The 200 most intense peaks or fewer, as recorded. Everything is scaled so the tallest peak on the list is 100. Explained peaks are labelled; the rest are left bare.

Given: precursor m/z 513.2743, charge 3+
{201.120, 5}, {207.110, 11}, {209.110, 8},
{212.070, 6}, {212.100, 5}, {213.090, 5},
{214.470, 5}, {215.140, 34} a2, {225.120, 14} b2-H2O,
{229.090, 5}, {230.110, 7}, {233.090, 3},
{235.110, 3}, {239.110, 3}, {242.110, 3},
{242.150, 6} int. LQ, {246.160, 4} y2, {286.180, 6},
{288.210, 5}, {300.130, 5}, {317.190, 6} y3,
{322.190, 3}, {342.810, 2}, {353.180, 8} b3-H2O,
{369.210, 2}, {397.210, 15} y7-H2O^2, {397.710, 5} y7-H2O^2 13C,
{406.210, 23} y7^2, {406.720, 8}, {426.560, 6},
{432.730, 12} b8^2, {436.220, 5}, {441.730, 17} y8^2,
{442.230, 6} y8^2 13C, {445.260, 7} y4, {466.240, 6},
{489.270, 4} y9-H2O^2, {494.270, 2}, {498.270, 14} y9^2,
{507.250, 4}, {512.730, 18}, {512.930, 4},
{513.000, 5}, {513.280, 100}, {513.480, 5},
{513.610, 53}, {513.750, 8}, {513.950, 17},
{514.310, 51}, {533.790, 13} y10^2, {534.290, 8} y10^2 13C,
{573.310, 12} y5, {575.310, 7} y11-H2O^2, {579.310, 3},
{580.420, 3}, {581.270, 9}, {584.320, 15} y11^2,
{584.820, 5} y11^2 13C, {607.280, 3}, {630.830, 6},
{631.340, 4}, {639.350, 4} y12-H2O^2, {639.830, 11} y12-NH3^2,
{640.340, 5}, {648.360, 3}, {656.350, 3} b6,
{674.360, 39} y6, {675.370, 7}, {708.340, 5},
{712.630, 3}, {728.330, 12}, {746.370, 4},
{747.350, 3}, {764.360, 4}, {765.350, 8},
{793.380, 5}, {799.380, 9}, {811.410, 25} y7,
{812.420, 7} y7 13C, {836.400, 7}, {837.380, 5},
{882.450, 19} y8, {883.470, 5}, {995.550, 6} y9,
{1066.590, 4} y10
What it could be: {"ELQTALAHTQQAAR": "near certain, 99%"}
Modifications: none | Source protein: Golgin subfamily A member 2 (Golga2, Q62839) | Neutral mass: 1536.801 Da | Cleavage: one end was not made by the enzyme | Residues whose order the peaks leave open: E1-Q3, A13-R14

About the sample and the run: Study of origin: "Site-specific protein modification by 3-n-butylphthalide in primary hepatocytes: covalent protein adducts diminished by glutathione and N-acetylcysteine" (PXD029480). The specimen is from Rattus norvegicus. The enzyme used for digestion was trypsin. These spectra were measured on Q Exactive HF-X.